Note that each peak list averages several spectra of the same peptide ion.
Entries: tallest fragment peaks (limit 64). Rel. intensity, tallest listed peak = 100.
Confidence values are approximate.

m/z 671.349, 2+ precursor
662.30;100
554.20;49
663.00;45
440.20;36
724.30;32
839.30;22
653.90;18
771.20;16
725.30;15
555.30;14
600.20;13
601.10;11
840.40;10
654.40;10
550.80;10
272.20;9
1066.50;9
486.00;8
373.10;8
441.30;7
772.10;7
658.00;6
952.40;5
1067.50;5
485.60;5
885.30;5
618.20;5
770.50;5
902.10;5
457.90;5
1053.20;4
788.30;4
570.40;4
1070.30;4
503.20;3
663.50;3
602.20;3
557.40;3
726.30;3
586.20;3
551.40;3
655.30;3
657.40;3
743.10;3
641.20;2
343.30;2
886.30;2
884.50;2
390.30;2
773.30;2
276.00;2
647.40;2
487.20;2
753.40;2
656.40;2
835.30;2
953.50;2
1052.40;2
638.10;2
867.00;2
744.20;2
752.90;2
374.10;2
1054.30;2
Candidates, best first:
- QFNLDGINPAPR, 99%
Modified residues: none
Chemical formula: C59H92N18O18
Theoretical neutral mass: 1340.6837 Da
Share of listed intensity explained: 68%
Cleavages seen: 7 of 11
Protein match: Chaperone protein DnaK (dnaK, P0A6Y8)
Position in protein: 456-467
Ions assigned: 662.30 prec-H2O^2+, 554.20 y5, 440.20 y4, 724.30 y7, 839.30 y8, 771.20 b7-NH3, 725.30 y7 isotope, 555.30 y5 isotope, 600.20 b5-H2O, 840.40 y8 isotope, 272.20 y2, 1066.50 y10, 486.00 b4-NH3, 373.10 b3-NH3, 441.30 y4 isotope, 772.10 b7-NH3 isotope, 952.40 y9, 1067.50 y10 isotope, 885.30 b8-NH3, 618.20 b5, 788.30 b7, 1070.30 b10, 503.20 b4, 886.30 b8-NH3 isotope, 276.00 b2, 953.50 y9 isotope, 1052.40 b10-H2O, 374.10 b3-NH3 isotope

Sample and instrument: The sample material stems from Escherichia coli. Fragmentation by CID. Expect fragment mass errors of up to 0.5 m/z.